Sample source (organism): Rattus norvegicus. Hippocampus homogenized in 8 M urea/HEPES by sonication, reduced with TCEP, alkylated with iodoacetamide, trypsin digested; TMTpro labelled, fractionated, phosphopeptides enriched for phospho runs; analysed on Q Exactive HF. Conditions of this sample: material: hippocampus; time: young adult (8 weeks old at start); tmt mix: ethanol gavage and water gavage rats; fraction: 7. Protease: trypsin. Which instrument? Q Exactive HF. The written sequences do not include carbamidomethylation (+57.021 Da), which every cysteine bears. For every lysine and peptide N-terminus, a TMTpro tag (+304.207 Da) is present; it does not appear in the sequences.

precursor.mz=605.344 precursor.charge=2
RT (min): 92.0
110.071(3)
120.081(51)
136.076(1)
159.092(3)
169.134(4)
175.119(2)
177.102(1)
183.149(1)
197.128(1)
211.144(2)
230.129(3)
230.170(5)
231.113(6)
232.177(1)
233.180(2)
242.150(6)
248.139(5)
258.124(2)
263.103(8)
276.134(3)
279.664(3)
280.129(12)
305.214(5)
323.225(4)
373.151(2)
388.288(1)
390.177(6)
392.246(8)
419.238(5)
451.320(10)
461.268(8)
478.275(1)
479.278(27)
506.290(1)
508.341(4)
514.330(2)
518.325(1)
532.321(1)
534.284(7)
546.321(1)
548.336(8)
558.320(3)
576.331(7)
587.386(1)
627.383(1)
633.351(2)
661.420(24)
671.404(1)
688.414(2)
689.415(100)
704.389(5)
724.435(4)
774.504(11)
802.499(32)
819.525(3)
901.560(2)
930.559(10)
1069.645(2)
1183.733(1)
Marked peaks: y2 +FN (280.13) | b1 +S (392.25) | b2 +S (479.28) | b3 +P (576.33) | b4 +L (689.42) | b5 +I (802.50) | b6 +Q (930.56) | y2-NH3 (263.10) | y3-H2O (390.18) | b2-H2O (461.27) | b3-H2O (558.32) | b4-H2O (671.40) | a3 (548.34) | a4 (661.42) | a5 (774.50) | int PL-CO (183.15) | int PL (211.14) | int IQ (242.15) | int QF-CO (248.14) | int QF (276.13) | imm F (120.08) | cleaved tag (305.21)
Peptide candidates: {"SSPLIQFN": "99%"}
PTMs: only the fixed ones
Molecular formula: C49[13C]7H89N11[15N]2O16
Bond coverage: 6 of 7
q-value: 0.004
Source protein: AP-2 complex subunit alpha-2 (Ap2a2, P18484)
Organism: Rattus norvegicus
Observed mass: 1208.673 Da